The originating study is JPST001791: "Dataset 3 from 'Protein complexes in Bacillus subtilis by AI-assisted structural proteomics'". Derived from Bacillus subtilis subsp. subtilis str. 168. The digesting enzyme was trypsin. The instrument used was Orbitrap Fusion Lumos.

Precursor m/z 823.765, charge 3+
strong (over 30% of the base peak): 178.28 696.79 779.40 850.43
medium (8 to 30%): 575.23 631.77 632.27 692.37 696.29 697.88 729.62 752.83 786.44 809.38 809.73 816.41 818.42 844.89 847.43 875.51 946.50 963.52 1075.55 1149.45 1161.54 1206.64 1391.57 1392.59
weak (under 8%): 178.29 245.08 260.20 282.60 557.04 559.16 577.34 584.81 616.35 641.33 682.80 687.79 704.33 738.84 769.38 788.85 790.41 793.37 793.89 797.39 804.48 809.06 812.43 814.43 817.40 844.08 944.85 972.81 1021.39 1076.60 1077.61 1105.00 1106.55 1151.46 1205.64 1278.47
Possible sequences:
- AAGLHAAAVIYENIEVGSSPQMLK	highly likely, 90%
Modifications: none; Elemental formula: C109H177N29O34S; Explained intensity: 12%; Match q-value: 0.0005; Organism: Bacillus subtilis; Neutral mass: 2468.273 Da
Fragment ions: 260.20 y_2, 616.35 y_5, 790.41 y_7, 847.43 y_8, 946.50 y_9, 1075.55 y_10, 875.51 b_10, 641.33 b_13++, 697.88 b_14++